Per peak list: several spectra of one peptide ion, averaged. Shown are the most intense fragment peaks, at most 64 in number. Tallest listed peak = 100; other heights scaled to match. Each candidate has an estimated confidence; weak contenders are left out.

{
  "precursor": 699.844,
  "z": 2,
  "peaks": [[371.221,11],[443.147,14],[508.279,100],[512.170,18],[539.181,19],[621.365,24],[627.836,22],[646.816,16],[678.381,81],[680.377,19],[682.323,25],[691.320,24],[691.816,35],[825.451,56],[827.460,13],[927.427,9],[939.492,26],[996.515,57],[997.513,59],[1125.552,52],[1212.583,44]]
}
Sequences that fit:
1. WSEGNFGIFVSR | 99%
Elemental formula: C65H91N17O18 | Matched intensity: 77% | Cleavages seen: 8 of 11
Marked peaks: [(508.279, "y4"), (621.365, "y5"), (678.381, "y6"), (691.320, "p-NH3(2+)"), (691.816, "p-NH3(2+)+i"), (825.451, "y7"), (939.492, "y8"), (996.515, "y9"), (997.513, "y9+i"), (1125.552, "y10"), (1212.583, "y11")]

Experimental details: Origin (species): Zea mays. Fragmentation | CID.